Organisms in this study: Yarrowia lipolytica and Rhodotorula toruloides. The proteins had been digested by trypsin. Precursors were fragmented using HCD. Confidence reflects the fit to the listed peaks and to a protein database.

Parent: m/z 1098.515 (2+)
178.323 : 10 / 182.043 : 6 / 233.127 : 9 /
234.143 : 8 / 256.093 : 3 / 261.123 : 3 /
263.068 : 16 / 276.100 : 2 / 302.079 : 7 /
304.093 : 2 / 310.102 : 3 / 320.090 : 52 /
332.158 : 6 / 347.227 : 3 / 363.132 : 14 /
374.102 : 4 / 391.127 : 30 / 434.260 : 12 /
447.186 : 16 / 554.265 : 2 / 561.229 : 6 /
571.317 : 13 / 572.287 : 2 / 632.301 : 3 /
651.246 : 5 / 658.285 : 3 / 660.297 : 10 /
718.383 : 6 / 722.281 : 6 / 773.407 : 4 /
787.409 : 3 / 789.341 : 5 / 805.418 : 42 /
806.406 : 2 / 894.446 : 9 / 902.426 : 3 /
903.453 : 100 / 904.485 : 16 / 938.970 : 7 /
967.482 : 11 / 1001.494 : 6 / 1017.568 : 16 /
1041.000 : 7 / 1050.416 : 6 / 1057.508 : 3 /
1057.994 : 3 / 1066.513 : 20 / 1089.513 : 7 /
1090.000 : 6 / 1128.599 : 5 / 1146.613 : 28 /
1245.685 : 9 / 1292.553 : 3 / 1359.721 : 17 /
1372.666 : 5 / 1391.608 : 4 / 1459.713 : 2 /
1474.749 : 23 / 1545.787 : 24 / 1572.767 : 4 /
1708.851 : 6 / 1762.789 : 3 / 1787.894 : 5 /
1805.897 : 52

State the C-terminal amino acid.
Residue: lysine (K).

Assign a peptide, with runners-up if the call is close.
DM(ox)GAPYADNVELVSFHSISK [0.99]

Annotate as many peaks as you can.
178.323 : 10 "?" / 182.043 : 6 "?" / 233.127 : 9 "internal PY-CO" /
234.143 : 8 "y2" / 256.093 : 3 "b3-CH4SO" / 261.123 : 3 "internal PY" /
263.068 : 16 "b2" / 276.100 : 2 "internal M(ox)GA" / 302.079 : 7 "b3-H2O" /
304.093 : 2 "?" / 310.102 : 3 "?" / 320.090 : 52 "b3" /
332.158 : 6 "internal APY" / 347.227 : 3 "y3" / 363.132 : 14 "a4" /
374.102 : 4 "?" / 391.127 : 30 "b4" / 434.260 : 12 "y4" /
447.186 : 16 "internal PYAD" / 554.265 : 2 "?" / 561.229 : 6 "internal PYADN" /
571.317 : 13 "y5" / 572.287 : 2 "?" / 632.301 : 3 "?" /
651.246 : 5 "b6" / 658.285 : 3 "b7-CH4SO" / 660.297 : 10 "internal PYADNV" /
718.383 : 6 "y6" / 722.281 : 6 "b7" / 773.407 : 4 "?" /
787.409 : 3 "y7-H2O" / 789.341 : 5 "?" / 805.418 : 42 "y7" /
806.406 : 2 "?" / 894.446 : 9 "y16-H2O^2" / 902.426 : 3 "?" /
903.453 : 100 "y16^2" / 904.485 : 16 "y8" / 938.970 : 7 "y17^2" /
967.482 : 11 "y18^2" / 1001.494 : 6 "?" / 1017.568 : 16 "y9" /
1041.000 : 7 "y19^2" / 1050.416 : 6 "b10" / 1057.508 : 3 "?" /
1057.994 : 3 "?" / 1066.513 : 20 "precursor-CH4SO^2" / 1089.513 : 7 "precursor-H2O^2" /
1090.000 : 6 "precursor-NH3^2" / 1128.599 : 5 "y10-H2O" / 1146.613 : 28 "y10" /
1245.685 : 9 "y11" / 1292.553 : 3 "b12" / 1359.721 : 17 "y12" /
1372.666 : 5 "?" / 1391.608 : 4 "b13" / 1459.713 : 2 "?" /
1474.749 : 23 "y13" / 1545.787 : 24 "y14" / 1572.767 : 4 "?" /
1708.851 : 6 "y15" / 1762.789 : 3 "?" / 1787.894 : 5 "y16-H2O" /
1805.897 : 52 "y16"

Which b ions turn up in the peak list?
b2, b3, b4, b6, b7, b10, b12 and b13.

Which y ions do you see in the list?
y2, y3, y4, y5, y6, y7, y8, y9, y10, y11, y12, y13, y14, y15, y16, y17, y18 and y19.

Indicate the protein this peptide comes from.
Glutamate pyruvate transaminase (FGENESH: predicted gene_10.293, A0A0K3CM97, Rhodotorula toruloides), residues 332 to 351; number of other genes with the same peptide: 3.